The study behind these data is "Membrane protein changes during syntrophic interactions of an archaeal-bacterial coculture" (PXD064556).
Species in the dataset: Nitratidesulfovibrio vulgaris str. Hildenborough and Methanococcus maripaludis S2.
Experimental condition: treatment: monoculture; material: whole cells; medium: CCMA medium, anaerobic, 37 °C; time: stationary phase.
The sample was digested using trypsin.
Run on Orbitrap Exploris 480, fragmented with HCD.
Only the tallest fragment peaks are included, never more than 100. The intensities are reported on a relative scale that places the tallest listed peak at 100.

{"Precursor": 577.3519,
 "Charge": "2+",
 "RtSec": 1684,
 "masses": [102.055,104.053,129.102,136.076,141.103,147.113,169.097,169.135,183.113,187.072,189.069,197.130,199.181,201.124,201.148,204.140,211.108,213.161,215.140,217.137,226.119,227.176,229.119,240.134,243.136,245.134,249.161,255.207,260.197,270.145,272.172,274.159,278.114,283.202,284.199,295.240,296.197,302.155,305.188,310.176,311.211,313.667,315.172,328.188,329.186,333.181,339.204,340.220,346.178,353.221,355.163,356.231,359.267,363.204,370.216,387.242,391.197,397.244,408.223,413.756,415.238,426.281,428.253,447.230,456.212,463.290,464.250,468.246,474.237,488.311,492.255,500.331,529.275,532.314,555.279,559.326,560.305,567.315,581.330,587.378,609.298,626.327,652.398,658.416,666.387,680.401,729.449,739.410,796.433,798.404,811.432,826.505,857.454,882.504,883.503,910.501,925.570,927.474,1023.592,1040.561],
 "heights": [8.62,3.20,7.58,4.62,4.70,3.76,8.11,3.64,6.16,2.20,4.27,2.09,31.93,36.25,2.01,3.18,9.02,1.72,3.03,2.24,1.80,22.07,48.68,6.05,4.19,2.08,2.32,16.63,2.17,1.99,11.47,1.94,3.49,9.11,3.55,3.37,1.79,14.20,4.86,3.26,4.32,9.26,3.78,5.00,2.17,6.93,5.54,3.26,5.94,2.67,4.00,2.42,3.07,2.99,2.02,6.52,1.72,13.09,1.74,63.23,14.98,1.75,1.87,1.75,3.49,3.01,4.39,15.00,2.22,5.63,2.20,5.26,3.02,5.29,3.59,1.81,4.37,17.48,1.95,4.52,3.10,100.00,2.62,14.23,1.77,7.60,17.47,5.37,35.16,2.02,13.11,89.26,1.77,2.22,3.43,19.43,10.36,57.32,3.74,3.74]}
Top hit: EVVPAAVEVLK - 0.90
Explained intensity: 40%
Bonds covered: 9 of 10
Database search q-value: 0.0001
Neutral mass: 1152.689 Da
Order not fixed by the main ion series: E1-V2
Peaks accounted for: 826.505: y8, 413.756: y8²⁺, 229.119: b2, 201.124: a2, 567.315: b6, 729.449: y7, 468.246: PAAVE internal, 658.416: y6, 925.570: y9, 211.108: b2-H2O, 102.055: a1, 129.102: y1-H2O, 240.134: PAA internal, 488.311: y4, 339.204: VPAA internal, 328.188: b3, 587.378: y5, 147.113: y1, 310.176: b3-H2O, 359.267: y3, 463.290: y9²⁺, 260.197: y2, 296.197: VVP internal, 666.387: b7
Further peaks fit a co-eluting peptide: LLMGIPQEPR (2+, m/z 577.32): 227.176: b2, 272.172: y2, 415.238: b4, 529.275: y4, 626.327: y5, 739.410: y6, 796.433: y7, 927.474: y8, 1040.561: y9